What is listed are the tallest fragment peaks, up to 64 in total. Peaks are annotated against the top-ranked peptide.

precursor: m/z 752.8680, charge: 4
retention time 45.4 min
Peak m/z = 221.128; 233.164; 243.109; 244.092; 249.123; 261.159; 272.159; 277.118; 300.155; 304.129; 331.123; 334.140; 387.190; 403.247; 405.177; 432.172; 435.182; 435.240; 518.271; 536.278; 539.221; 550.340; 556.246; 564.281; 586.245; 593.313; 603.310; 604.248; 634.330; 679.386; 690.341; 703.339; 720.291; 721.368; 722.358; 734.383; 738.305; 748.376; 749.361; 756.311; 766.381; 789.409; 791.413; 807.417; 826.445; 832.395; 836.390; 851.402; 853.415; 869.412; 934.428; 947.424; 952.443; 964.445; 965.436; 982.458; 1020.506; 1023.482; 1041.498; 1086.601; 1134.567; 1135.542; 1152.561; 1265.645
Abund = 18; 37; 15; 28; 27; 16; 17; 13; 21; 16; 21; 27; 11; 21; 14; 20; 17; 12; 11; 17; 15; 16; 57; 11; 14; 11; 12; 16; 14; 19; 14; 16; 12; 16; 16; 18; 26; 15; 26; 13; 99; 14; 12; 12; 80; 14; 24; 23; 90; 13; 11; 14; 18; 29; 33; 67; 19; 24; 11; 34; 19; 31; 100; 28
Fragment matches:
mz,ion
556.246,y5
766.381,y7
853.415,y8
982.458,y9
1152.561,y10
1265.645,y11
334.140,b3
435.182,b4
756.311,b7
869.412,b8
1041.498,b10
243.109,y2-H2O
244.092,y2-NH3
539.221,y5-NH3
749.361,y7-NH3
836.390,y8-NH3
964.445,y9-H2O
965.436,y9-NH3
1135.542,y10-NH3
738.305,b7-H2O
851.402,b8-H2O
952.443,b9-H2O
1023.482,b10-H2O
221.128,int(FT-CO)
249.123,int(FT)
272.159,int(TAV)
277.118,int(EF)
300.155,int(K[+42.0106]E)
331.123,int(SNE)
432.172,int(TSNE)
634.330,int(PLHGTQ)
Top candidate: GEFTGTYITAVTATSNEIK[+42.0106]ESPLHGTQN
Chance of being right: 90%
Monoisotopic mass: 3007.4411 Da; Precursor mass error: +0.6 ppm; Explained intensity: 62%; Cleavages seen: 11 of 27; Precursor neutral mass: 3007.443 Da; Termini: one end was not made by the enzyme; Order not shown by the fragments: G1-F3, G5-Y7, T9-A10, V11-E17, P22-L23, H24-N28

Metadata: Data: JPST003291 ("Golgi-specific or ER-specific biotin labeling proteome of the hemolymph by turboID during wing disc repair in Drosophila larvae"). The sample originates from Drosophila melanogaster. Recorded for this sample: material: larval hemolymph; genotype: fat body Mgat2-V5-TurboID (Golgi-targeted); treatment: wing disc ablation. Protein digestion was performed with trypsin. Data were collected with HCD fragmentation on Q Exactive.